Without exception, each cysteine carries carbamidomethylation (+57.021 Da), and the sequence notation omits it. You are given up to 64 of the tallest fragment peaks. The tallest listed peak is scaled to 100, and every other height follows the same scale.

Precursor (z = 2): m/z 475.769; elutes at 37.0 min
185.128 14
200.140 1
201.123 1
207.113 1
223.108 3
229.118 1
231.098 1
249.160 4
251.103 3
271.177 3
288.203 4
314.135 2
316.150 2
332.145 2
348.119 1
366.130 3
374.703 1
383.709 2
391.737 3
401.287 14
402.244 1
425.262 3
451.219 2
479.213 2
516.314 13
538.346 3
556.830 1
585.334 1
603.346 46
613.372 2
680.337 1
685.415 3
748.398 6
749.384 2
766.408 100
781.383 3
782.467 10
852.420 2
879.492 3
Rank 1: ALYSDIIR
Conf.: almost certain
Calculated monoisotopic mass: 949.5233 Da; Matched intensity: 84%; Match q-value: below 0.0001; From protein: Fatty acid synthase subunit alpha (CTHT_0037740, G0S866); Organism: Chaetomium thermophilum; Stretches of unproven order: I7-R8
Peak annotations:
185.128 14 b2
200.140 1 n/a
201.123 1 internal-DI-CO
207.113 1 n/a
223.108 3 internal-YS-CO
229.118 1 internal-DI
231.098 1 n/a
249.160 4 n/a
251.103 3 internal-YS
271.177 3 y2-NH3
288.203 4 y2
314.135 2 n/a
316.150 2 internal-SDI
332.145 2 n/a
348.119 1 internal-YSD-H2O
366.130 3 internal-YSD
374.703 1 y6-H2O 2+
383.709 2 y6 2+
391.737 3 n/a
401.287 14 y3
402.244 1 n/a
425.262 3 n/a
451.219 2 n/a
479.213 2 internal-LYSD
516.314 13 y4
538.346 3 n/a
556.830 1 n/a
585.334 1 y5-H2O
603.346 46 y5
613.372 2 n/a
680.337 1 n/a
685.415 3 n/a
748.398 6 y6-H2O
749.384 2 y6-NH3
766.408 100 y6
781.383 3 n/a
782.467 10 n/a
852.420 2 n/a
879.492 3 y7

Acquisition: Source species: Thermochaetoides thermophila. The sample was digested using trypsin. How were the spectra acquired? On Orbitrap Fusion Lumos, using HCD.